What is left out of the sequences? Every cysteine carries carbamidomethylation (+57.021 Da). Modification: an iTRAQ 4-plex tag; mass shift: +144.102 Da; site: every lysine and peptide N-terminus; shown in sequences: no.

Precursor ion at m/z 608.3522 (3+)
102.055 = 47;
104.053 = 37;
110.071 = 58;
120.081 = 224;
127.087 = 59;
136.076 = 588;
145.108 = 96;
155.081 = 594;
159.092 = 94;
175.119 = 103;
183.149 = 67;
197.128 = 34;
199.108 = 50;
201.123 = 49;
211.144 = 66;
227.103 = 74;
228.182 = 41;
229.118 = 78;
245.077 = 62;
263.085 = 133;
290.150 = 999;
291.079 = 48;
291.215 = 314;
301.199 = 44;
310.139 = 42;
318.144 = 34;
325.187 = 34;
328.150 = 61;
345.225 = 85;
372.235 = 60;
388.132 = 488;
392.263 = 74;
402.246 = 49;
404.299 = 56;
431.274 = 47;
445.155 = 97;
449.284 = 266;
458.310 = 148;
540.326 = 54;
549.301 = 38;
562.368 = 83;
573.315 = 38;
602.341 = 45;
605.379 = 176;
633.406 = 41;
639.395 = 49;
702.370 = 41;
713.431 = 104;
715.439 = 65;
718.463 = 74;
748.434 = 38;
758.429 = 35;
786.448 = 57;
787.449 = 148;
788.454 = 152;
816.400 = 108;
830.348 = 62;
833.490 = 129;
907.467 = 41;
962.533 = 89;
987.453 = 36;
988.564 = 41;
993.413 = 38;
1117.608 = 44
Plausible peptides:
#1 SIIFIDELDAIGTK (confidence 99%)
Chemical formula: C78[13C]6H139N17[15N]2O25 | Calculated mass: 1822.0332 Da | Mass error: +0.9 ppm | Intensity explained: 28% | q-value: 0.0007 | Taxon: Mus musculus | Measured neutral mass: 1822.035 Da | Specificity: one end was not made by the enzyme | Order not fixed by the main ion series: S1-I2
Matched peaks:
291.215,y1
449.284,y3
120.081,immonium F
605.379,b4
458.310,b3
787.449,y13-18(2+)
833.490,b6
145.108,tag ion
962.533,b7
345.225,b2
562.368,y4
718.463,b5
392.263,y2
431.274,y3-18
102.055,immonium E
633.406,y5
748.434,y6

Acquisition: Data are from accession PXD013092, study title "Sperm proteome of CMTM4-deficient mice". Organism of origin: Mus musculus. The sample: material: sperm; itraq mix: Cmtm4 knockout and wild type. The proteins underwent trypsin digestion. Source instrument: Q Exactive.